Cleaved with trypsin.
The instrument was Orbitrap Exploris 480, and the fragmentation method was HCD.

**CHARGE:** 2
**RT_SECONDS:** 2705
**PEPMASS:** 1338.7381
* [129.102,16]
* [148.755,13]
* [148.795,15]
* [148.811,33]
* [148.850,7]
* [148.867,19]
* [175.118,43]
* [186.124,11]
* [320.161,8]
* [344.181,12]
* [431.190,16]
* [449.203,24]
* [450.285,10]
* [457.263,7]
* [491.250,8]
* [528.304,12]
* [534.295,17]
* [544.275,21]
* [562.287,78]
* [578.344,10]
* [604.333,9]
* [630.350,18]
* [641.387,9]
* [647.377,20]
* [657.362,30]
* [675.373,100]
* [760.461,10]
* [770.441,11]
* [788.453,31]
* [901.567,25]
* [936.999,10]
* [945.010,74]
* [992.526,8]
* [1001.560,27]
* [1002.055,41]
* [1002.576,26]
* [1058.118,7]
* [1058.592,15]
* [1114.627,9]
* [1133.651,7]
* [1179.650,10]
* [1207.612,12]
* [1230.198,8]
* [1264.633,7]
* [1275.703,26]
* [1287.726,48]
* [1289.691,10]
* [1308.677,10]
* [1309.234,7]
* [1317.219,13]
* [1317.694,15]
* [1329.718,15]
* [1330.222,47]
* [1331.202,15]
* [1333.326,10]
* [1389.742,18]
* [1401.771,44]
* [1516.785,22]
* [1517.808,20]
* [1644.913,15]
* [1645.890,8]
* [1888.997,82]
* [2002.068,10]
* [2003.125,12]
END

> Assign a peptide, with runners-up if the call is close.
AFTELLLPFKDNPGMTPLLQFKR (very strong, 99%)

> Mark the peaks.
175.118 y1, 450.285 y3, 578.344 y4, 901.567 y7, 1133.651 y9, 1287.726 y11, 1401.771 y12, 1516.785 y13, 1644.913 y14, 1888.997 y16, 945.010 y16²⁺, 2002.068 y17, 1001.560 y17²⁺, 1114.627 y19²⁺, 320.161 b3, 449.203 b4, 562.287 b5, 675.373 b6, 788.453 b7, 1275.703 b11, 1389.742 b12, 936.999 b17²⁺, 992.526 y17-H2O²⁺, 431.190 b4-H2O, 544.275 b5-H2O, 657.362 b6-H2O, 770.441 b7-H2O, 534.295 a5, 647.377 a6, 760.461 a7, 1329.718 precursor-H2O²⁺, 1330.222 precursor-NH3²⁺, 344.181 int TEL, 457.263 int TELL, 491.250 int FTEL, 1002.055 y17²⁺ M+1